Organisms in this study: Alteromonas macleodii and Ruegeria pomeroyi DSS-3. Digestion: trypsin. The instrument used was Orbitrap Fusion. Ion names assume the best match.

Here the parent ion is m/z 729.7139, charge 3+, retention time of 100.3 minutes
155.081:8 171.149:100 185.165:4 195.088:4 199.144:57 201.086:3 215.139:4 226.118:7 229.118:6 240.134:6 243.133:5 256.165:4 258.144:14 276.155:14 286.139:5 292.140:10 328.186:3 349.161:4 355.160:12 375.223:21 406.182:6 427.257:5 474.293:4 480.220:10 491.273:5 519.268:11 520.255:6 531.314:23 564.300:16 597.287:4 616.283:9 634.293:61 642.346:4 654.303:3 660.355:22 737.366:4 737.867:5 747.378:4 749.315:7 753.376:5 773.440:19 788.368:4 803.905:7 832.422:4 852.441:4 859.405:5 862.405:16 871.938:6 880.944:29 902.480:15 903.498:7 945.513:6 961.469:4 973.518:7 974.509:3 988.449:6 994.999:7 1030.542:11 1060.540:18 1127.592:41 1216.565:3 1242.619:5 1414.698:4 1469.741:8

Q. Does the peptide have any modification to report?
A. No, there is none to report.

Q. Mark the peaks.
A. 276.155 = y2, 375.223 = y3, 474.293 = y4, 531.314 = y5, 660.355 = y6, 773.440 = y7, 902.480 = y8, 973.518 = y9, 1030.542 = y10, 1127.592 = y11, 564.300 = y11++, 1242.619 = y12, 1469.741 = y15, 803.905 = y16++, 880.944 = y18++, 994.999 = y20++, 199.144 = b2, 427.257 = b4, 945.513 = b10, 1060.540 = b11, 1414.698 = b15, 258.144 = y2-H2O, 642.346 = y6-H2O, 871.938 = y18-H2O++, 171.149 = a2, 155.081 = PG internal, 195.088 = GH internal, 201.086 = AE internal, 215.139 = EI-CO internal, 226.118 = PGA internal, 229.118 = LD internal, 243.133 = EI internal, 256.165 = GVV internal, 286.139 = GID internal, 292.140 = PGH internal, 328.186 = VLD internal, 349.161 = PGHG internal, 355.160 = PGAE internal, 406.182 = PGHGG internal, 519.268 = PGHGGI internal, 597.287 = PGAEIE internal

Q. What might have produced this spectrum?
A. VVLDPGHGGIDPGAEIEGVVEK - 0.99

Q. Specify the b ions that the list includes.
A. b2, b4, b10, b11 and b15.

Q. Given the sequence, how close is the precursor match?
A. The mass error is -0.9 ppm, as the calculated m/z is 729.7146.

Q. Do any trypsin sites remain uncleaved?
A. Missed cleavages: none.